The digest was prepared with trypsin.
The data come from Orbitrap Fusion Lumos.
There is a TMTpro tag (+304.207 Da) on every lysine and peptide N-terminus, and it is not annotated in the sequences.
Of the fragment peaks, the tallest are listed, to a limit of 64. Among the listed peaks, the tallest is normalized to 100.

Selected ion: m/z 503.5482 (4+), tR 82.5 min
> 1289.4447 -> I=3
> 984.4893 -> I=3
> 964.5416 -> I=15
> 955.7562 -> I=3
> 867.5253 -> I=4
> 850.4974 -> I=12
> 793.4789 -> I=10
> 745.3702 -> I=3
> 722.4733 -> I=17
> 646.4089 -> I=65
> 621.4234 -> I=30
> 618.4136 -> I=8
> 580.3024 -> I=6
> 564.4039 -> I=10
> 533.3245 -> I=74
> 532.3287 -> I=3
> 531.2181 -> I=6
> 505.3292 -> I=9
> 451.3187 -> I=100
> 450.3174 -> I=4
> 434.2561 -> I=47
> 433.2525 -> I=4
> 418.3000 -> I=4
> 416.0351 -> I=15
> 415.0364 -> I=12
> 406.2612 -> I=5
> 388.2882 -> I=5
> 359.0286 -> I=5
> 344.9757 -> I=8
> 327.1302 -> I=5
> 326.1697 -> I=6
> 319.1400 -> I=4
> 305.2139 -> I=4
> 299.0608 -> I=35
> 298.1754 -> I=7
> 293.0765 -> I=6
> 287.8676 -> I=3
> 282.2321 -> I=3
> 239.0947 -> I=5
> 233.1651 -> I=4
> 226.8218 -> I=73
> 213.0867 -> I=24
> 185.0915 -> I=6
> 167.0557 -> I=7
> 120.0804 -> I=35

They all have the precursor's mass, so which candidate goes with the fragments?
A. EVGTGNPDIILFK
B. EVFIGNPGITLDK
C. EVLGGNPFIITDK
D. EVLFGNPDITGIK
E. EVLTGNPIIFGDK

Option: D; peptide: EVLFGNPDITGIK. The matched b and y ions number 3 for A, 6 for B, 4 for C, 10 for D and 4 for E.

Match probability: 0.99
Interpreted peaks:
120.0804 immonium F
185.0915 int PD-CO
213.0867 int PD
305.2139 tag ion
319.1400 int FGN
326.1697 int PDI
327.1302 int NPD
406.2612 a1
434.2561 b1
451.3187 y1
505.3292 a2
533.3245 b2
564.4039 y2
618.4136 a3
621.4234 y3
646.4089 b3
722.4733 y4
793.4789 b4
850.4974 b5
964.5416 b6